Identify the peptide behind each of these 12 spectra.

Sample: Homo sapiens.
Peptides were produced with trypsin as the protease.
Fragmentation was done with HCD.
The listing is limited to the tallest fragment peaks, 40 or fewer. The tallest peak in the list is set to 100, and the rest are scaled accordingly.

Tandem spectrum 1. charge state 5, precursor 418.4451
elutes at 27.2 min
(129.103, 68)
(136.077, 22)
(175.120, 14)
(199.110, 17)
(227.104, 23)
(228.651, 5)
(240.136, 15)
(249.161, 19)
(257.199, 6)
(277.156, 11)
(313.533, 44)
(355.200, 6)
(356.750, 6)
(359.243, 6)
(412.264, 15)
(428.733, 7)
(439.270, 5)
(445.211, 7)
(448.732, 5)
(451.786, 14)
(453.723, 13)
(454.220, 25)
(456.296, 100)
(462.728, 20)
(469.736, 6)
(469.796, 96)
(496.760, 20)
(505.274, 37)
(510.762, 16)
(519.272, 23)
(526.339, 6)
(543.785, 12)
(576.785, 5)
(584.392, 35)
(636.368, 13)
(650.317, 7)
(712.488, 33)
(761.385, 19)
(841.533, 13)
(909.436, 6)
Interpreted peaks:
136.077	imm(Y)
175.120	y1
199.110	PE-CO internal
227.104	PE internal
228.651	y4²⁺
249.161	YL-CO internal
257.199	KK internal
277.156	YL internal
313.533	y8³⁺
355.200	PEK internal
356.750	y6²⁺
359.243	y3
412.264	y7-H2O²⁺
439.270	y4-NH3
453.723	b8-H2O²⁺
456.296	y4
462.728	b8²⁺
469.796	y8²⁺
510.762	b9-NH3²⁺
519.272	b9²⁺
526.339	y9²⁺
584.392	y5
712.488	y6
761.385	b7
841.533	y7
Putative IDs:
- KTSDNSKYLLPEKKPLAR [0.99]
Monoisotopic mass: 2087.1739 Da
Precursor mass error: +7.3 ppm

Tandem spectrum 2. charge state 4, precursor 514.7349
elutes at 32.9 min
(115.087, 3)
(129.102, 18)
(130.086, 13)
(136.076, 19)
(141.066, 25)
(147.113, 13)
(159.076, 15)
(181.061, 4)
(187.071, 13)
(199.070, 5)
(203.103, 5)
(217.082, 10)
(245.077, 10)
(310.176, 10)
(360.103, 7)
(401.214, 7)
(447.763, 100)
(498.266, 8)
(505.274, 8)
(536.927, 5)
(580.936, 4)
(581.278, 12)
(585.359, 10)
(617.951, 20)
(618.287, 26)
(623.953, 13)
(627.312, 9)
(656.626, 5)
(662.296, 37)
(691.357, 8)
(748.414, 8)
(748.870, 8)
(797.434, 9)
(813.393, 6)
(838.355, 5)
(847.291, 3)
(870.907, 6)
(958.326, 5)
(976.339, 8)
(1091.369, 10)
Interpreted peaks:
129.102	y1-H2O
130.086	y1-NH3
136.076	imm(Y)
147.113	y1
159.076	a2
187.071	b2
217.082	DE-CO internal
245.077	DE internal
310.176	y2
360.103	DED internal
447.763	y7²⁺
505.274	y8²⁺
580.936	y14³⁺
623.953	y15³⁺
627.312	y10²⁺
662.296	y16³⁺
691.357	y11²⁺
748.870	y12²⁺
813.393	y13²⁺
870.907	y14²⁺
Putative IDs:
- ADEDEDKEDDFRAPLYK [0.99]
Monoisotopic mass: 2054.9069 Da
Precursor mass error: +1.7 ppm

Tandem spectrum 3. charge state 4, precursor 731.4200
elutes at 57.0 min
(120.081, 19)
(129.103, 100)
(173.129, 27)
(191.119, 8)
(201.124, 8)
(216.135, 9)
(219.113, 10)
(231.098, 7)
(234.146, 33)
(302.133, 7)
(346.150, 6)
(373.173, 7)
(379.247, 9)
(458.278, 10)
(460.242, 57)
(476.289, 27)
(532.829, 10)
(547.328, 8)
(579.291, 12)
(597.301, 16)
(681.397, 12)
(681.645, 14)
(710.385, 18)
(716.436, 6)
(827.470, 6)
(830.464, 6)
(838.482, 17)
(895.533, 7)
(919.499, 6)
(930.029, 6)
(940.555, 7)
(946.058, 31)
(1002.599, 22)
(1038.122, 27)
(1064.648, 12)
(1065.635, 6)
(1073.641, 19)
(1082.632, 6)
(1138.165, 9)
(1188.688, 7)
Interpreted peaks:
120.081	imm(F)
129.103	y1-H2O
173.129	a2
191.119	FA-CO internal
201.124	b2
216.135	y2-H2O
219.113	FA internal
231.098	TE internal
234.146	y2
373.173	ATEA internal
379.247	KLH internal
458.278	b4-H2O
460.242	y4
476.289	b4
532.829	y9²⁺
547.328	b5
579.291	y5-H2O
597.301	y5
681.397	y24⁴⁺
681.645	y24⁴⁺+i
710.385	y6
838.482	y7
895.533	y15²⁺
919.499	b9
930.029	b17²⁺
946.058	y16²⁺
1002.599	y17²⁺
1038.122	y18²⁺
1064.648	y9
1073.641	y19²⁺
1138.165	y20²⁺
1188.688	y21²⁺
Putative IDs:
- SLKFATEAAITILRIDDLIKLHPESK [0.90]
Monoisotopic mass: 2921.6590 Da
Precursor mass error: -2.8 ppm

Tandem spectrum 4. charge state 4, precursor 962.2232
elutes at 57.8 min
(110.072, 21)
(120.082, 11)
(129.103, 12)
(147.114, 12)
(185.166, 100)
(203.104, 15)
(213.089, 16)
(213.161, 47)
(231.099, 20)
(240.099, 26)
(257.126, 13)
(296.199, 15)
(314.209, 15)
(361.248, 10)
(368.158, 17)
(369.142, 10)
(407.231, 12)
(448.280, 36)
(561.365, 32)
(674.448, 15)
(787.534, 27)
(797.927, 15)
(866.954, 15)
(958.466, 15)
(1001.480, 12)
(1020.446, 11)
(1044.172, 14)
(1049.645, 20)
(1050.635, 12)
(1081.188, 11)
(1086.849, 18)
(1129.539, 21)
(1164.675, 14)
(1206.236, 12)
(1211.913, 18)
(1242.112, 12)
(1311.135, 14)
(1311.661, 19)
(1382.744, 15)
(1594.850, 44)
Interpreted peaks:
110.072	imm(H)
120.082	imm(F)
129.103	y1-H2O
147.114	y1
185.166	a2
203.104	TE-CO internal
213.089	PD internal
213.161	b2
231.099	TE internal
257.126	QQ internal
296.199	b3-H2O
314.209	b3
361.248	y3
448.280	y4
561.365	y5
674.448	y6
787.534	y7
797.927	y14²⁺
1020.446	b26³⁺
1211.913	y31³⁺
1242.112	y21²⁺
1594.850	y14
Putative IDs:
- VLTEQQQEQAAHNNFNFDHPDAFDFDLIISTLK [0.90]
Monoisotopic mass: 3844.8333 Da
Precursor mass error: +7.9 ppm

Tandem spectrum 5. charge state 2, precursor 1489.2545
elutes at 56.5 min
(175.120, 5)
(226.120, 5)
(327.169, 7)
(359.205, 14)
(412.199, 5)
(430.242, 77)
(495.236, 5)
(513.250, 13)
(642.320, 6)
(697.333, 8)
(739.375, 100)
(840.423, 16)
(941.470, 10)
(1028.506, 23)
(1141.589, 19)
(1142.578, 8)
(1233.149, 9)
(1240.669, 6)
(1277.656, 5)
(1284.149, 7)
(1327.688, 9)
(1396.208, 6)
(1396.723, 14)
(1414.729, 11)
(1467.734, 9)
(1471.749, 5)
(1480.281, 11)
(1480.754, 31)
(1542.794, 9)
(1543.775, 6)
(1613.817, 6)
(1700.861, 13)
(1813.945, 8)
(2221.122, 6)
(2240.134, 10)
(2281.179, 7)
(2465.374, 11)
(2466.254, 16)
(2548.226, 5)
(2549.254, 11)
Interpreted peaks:
175.120	y1
226.120	PQ internal
327.169	PQT internal
359.205	y3
412.199	b3
430.242	y4
495.236	b4-H2O
513.250	b4
642.320	y6
697.333	b6
739.375	y7
840.423	y8
941.470	y9
1028.506	y10
1141.589	y11
1233.149	y24²⁺
1240.669	y12
1277.656	b11
1327.688	y13
1396.208	y27²⁺
1396.723	y14-H2O
1414.729	y14
1480.754	precursor-NH3²⁺
1542.794	y15
1613.817	y16
1700.861	y17
1813.945	y18
2221.122	b21-H2O
2281.179	y22
2549.254	y25-NH3
Putative IDs:
- WPQTPSPLQELSAQSSVLSTTPPDAPSR [0.99]
Monoisotopic mass: 2976.4829 Da
Precursor mass error: +3.9 ppm

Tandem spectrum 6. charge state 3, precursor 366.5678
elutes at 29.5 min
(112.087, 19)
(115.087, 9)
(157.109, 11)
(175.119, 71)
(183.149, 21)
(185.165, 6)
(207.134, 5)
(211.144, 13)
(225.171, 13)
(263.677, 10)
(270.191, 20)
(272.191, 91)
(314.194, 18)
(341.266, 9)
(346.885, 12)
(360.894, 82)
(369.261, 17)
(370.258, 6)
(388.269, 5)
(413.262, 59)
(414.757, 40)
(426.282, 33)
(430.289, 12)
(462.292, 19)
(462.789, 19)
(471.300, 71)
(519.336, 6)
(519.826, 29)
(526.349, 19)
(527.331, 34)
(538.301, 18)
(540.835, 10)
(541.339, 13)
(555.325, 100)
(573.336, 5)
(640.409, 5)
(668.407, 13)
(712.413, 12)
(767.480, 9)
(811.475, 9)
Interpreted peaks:
112.087	imm(R-NH3)
157.109	y1-H2O
175.119	y1
207.134	y3-NH3²⁺
263.677	y4-NH3²⁺
270.191	b2
272.191	y4²⁺
314.194	y2-NH3
341.266	a3
360.894	precursor-NH3³⁺
369.261	b3
413.262	y3-NH3
414.757	y7²⁺
426.282	b4
430.289	y3
462.292	b8²⁺
462.789	y8-NH3²⁺
471.300	y8²⁺
526.349	y4-NH3
527.331	a5
538.301	b5-NH3
555.325	b5
668.407	b6
712.413	y6-NH3
767.480	b7
811.475	y7-NH3
Putative IDs:
- RLVGEIVRR [0.99]
Monoisotopic mass: 1096.6829 Da
Precursor mass error: -1.2 ppm

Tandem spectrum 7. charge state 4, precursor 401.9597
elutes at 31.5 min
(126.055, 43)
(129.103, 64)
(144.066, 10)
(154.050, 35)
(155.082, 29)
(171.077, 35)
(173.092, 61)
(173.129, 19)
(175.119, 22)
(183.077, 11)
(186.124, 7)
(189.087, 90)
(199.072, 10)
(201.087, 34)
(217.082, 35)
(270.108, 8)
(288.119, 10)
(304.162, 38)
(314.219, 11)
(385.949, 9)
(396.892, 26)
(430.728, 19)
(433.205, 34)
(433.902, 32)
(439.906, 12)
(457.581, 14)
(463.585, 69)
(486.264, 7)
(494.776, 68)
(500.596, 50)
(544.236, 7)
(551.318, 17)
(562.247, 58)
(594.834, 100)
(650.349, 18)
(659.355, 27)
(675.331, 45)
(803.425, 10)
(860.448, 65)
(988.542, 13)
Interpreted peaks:
173.092	EA-CO internal
175.119	y1
183.077	EA-H2O internal
186.124	KG internal
189.087	a2
199.072	b2-H2O
201.087	EA internal
217.082	b2
270.108	b3-H2O
288.119	b3
304.162	y2
314.219	KGK internal
396.892	y10³⁺
430.728	y7²⁺
433.205	y3
439.906	y11³⁺
463.585	y12³⁺
486.264	y8-NH3²⁺
494.776	y8²⁺
544.236	y4-H2O
551.318	y9²⁺
562.247	y4
594.834	y10²⁺
650.349	y11-H2O²⁺
659.355	y11²⁺
675.331	y5
803.425	y6
860.448	y7
988.542	y8
Putative IDs:
- SEAESLKGKLEEER [0.99]
Monoisotopic mass: 1603.8053 Da
Precursor mass error: +2.7 ppm

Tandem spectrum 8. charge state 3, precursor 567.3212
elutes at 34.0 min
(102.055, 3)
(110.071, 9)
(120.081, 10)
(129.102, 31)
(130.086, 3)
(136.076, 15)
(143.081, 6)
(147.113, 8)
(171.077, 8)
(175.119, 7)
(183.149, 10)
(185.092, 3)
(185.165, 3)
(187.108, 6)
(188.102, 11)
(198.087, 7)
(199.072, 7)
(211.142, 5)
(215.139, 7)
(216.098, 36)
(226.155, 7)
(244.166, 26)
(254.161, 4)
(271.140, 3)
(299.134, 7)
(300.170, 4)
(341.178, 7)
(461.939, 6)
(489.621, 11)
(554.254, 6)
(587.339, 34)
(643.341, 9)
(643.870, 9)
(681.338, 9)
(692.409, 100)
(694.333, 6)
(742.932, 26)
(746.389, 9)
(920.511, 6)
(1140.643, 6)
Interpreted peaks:
129.102	y1-H2O
130.086	y1-NH3
147.113	y1
183.149	PL-CO internal
188.102	a2
198.087	b2-H2O
199.072	b2-NH3
211.142	PL internal
215.139	LT internal
216.098	b2
226.155	y2-H2O
244.166	y2
254.161	PR internal
299.134	b3-H2O
341.178	y3-NH3
461.939	y13³⁺
587.339	y11²⁺
692.409	y13²⁺
742.932	y14²⁺
920.511	y9
Putative IDs:
- NTTPLPRPPPGLTNPK [0.90]
Monoisotopic mass: 1698.9417 Da
Precursor mass error: +0.0 ppm

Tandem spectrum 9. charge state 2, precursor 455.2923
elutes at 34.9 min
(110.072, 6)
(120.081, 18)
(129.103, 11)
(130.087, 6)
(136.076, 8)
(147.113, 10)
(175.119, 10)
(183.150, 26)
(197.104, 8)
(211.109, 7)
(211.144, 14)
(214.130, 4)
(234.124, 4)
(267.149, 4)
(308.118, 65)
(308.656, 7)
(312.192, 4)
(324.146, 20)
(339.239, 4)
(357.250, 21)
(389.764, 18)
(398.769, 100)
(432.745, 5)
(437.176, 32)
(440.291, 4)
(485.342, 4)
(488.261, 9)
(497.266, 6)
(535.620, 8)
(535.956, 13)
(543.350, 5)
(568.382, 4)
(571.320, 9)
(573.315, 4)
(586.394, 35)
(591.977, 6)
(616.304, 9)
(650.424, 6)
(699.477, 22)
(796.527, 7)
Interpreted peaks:
129.103	y1-H2O
130.087	y1-NH3
147.113	y1
183.150	PL-CO internal
211.109	b2
211.144	PL internal
312.192	PLT internal
339.239	y3-H2O
357.250	y3
389.764	y7-H2O²⁺
398.769	y7²⁺
440.291	PLTK internal
485.342	y4
568.382	y5-H2O
586.394	y5
650.424	PLTKPL internal
699.477	y6
796.527	y7
Putative IDs:
- (ac)-APLTKPLK [0.99]
Monoisotopic mass: 908.5695 Da
Precursor mass error: +0.6 ppm

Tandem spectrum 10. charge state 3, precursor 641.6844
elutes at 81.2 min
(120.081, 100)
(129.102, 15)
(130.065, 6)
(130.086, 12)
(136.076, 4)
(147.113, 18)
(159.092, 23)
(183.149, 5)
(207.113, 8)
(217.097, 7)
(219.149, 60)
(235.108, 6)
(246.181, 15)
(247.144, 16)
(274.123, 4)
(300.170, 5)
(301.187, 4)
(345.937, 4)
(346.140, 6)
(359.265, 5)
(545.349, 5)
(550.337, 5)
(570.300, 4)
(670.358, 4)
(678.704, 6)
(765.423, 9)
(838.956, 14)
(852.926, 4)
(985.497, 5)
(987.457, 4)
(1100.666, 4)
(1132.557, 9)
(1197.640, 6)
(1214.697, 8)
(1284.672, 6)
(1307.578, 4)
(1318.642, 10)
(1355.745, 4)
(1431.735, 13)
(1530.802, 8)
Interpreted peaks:
120.081	imm(F)
129.102	y1-H2O
130.086	y1-NH3
147.113	y1
159.092	imm(W)
207.113	FS-CO internal
217.097	FS-H2O internal
219.149	a2
235.108	FS internal
246.181	y2
247.144	b2
300.170	IW internal
359.265	y3
545.349	y4
550.337	y9²⁺
765.423	y13²⁺
838.956	y14²⁺
1214.697	y10
Putative IDs:
- FVFSEVN(deam)GDRLIWLVK [0.99]
Monoisotopic mass: 1922.0302 Da
Precursor mass error: +0.6 ppm

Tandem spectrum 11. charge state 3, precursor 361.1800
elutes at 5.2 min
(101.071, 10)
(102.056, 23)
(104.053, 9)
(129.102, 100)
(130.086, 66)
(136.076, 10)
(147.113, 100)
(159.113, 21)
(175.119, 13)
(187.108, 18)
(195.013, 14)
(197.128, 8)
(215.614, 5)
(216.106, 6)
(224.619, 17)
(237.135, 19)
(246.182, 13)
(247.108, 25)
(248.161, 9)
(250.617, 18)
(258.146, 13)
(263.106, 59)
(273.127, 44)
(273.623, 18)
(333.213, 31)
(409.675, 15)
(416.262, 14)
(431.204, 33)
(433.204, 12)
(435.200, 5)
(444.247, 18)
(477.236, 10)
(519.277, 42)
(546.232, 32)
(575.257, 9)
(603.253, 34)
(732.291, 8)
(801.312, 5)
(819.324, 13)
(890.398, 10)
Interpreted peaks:
101.071	a1
102.056	imm(E)
129.102	y1-H2O
130.086	y1-NH3
136.076	imm(Y)
147.113	y1
159.113	SV-CO internal
187.108	SV internal
215.614	b3-H2O²⁺
216.106	b3-NH3²⁺
224.619	b3²⁺
246.182	y2
273.127	b4-H2O²⁺
333.213	y3
409.675	b7-H2O²⁺
431.204	b3-NH3
435.200	YRN(deam) internal
444.247	y4-H2O
477.236	y8²⁺
519.277	y5
546.232	b4-NH3
603.253	b5-NH3
732.291	b6-NH3
819.324	b7-NH3
Putative IDs:
- QYRN(deam)GESVK [0.99]
Monoisotopic mass: 1080.5200 Da
Precursor mass error: -1.7 ppm

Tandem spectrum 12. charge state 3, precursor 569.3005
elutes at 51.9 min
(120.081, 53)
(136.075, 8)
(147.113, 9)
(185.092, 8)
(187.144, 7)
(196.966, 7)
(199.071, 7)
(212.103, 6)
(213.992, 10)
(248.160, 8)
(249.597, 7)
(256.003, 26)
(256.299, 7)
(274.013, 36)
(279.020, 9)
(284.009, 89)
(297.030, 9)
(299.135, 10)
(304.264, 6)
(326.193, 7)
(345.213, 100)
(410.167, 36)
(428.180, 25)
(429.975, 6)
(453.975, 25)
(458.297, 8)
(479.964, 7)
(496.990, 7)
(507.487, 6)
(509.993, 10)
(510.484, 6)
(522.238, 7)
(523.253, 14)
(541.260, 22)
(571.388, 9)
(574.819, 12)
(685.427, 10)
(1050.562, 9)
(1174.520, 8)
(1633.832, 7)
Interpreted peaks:
120.081	imm(F)
147.113	y1
199.071	b2-H2O
248.160	y2
345.213	y3
428.180	b5-H2O
458.297	y4
541.260	b6-H2O
571.388	y5
685.427	y6
1050.562	y9
Putative IDs:
- ESGATIPSFMNIIPTK [0.90]
Monoisotopic mass: 1704.8757 Da
Precursor mass error: +2.3 ppm